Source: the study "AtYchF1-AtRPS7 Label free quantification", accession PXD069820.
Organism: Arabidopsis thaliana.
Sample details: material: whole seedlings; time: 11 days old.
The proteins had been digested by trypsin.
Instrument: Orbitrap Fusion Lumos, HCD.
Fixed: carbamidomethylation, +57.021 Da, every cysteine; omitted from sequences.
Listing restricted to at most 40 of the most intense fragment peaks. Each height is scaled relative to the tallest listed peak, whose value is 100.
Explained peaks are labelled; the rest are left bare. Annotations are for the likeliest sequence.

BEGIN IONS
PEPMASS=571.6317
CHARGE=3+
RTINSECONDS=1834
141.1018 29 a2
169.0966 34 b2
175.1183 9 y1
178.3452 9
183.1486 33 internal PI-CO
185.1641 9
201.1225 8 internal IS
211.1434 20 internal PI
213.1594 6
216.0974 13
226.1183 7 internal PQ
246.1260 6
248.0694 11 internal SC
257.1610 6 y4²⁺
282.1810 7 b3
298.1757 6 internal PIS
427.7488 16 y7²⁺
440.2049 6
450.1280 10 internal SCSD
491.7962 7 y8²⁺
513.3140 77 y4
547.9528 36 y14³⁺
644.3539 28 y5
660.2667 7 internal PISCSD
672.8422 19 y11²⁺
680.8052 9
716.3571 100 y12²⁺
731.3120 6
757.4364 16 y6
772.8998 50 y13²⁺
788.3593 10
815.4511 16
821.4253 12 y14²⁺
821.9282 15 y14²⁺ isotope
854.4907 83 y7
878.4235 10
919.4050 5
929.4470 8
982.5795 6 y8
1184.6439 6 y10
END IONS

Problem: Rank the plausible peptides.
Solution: APISCSDKPLMPQIR - near certain, 99%